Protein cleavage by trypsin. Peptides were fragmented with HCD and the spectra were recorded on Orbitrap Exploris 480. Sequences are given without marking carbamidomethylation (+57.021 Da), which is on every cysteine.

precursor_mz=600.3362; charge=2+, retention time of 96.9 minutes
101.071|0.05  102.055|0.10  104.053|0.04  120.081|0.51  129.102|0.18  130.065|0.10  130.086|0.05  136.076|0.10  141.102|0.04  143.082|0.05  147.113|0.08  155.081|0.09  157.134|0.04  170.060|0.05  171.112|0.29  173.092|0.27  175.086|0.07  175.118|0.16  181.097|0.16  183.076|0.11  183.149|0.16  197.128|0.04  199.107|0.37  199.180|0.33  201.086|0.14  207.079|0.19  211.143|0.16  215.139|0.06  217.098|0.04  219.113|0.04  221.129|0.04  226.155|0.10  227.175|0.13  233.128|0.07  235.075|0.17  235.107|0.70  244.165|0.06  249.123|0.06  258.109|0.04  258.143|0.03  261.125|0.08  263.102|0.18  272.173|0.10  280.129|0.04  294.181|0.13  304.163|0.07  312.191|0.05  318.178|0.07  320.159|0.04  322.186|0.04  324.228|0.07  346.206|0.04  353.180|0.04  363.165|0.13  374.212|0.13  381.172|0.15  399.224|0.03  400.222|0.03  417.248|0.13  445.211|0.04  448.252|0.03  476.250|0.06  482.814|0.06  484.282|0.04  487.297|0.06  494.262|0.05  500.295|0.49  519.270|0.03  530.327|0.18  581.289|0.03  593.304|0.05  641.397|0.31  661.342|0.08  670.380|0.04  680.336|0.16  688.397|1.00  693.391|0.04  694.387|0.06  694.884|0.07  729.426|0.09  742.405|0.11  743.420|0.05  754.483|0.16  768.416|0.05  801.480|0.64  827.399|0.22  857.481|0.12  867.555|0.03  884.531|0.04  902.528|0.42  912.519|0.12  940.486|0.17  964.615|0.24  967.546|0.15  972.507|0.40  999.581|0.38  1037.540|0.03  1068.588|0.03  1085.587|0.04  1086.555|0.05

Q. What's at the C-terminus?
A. R (arginine).

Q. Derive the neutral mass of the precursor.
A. The expression (m/z − 1.00728) × 2 evaluates to 1198.658 Da.

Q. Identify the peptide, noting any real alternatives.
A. EAPTLSALLER (99%)

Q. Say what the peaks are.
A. y6 688.397; y7 801.480; y9++ 500.295; y8 902.528; y9 999.581; a2 173.092; y4 530.327; y1 175.118; b4-H2O 381.172; b2 201.086; int(PTL-H2O) 294.181; y3 417.248; b2-H2O 183.076; a1 102.055; y2 304.163; b5-H2O 494.262; int(PTL) 312.191; y6-H2O 670.380; b3-H2O 280.129; b6-H2O 581.289; int(PTLS) 399.224; y3-NH3 400.222
Probably co-isolated: M(+15.99)SPILPLIGGGK, 2+, precursor 599.85. Ions: y1 147.113; b2 235.075; y4 318.178; b4 445.211; y7 641.397; y8 754.483; y10 964.615